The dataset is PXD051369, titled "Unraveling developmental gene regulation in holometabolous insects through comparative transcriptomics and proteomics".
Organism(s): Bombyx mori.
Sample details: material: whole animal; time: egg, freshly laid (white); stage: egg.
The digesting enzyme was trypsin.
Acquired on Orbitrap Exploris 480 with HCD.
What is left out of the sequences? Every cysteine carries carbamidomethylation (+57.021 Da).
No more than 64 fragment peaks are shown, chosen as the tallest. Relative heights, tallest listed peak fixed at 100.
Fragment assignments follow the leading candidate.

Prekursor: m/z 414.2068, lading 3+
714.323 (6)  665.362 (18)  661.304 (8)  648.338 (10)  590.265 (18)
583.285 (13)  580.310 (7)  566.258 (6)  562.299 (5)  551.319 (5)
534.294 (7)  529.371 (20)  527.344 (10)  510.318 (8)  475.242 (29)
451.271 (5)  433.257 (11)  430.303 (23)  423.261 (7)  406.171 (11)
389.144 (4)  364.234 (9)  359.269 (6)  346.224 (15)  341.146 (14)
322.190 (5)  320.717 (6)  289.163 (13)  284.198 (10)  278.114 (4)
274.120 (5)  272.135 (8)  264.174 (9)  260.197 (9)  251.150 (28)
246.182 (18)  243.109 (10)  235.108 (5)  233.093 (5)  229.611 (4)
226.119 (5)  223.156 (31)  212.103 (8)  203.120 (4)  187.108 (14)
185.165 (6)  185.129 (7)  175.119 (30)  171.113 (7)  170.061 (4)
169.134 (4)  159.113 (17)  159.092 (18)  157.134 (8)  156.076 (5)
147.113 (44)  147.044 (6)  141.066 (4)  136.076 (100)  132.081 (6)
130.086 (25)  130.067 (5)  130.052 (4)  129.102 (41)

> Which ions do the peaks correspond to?
175.119: y1 +R
289.163: y2 +N
475.242: y3 +W
590.265: y4 +D
661.304: y5 +A
251.150: b2 +HI
364.234: b3 +L
451.271: b4 +S
580.310: b5 +E
272.135: y2-NH3
229.611: y3-NH3²⁺
346.224: b3-H2O
433.257: b4-H2O
562.299: b5-H2O
223.156: a2
159.092: Imm-W

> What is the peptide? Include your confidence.
HILSEADWNR (confident)

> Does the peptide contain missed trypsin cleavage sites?
Missed cleavages: none.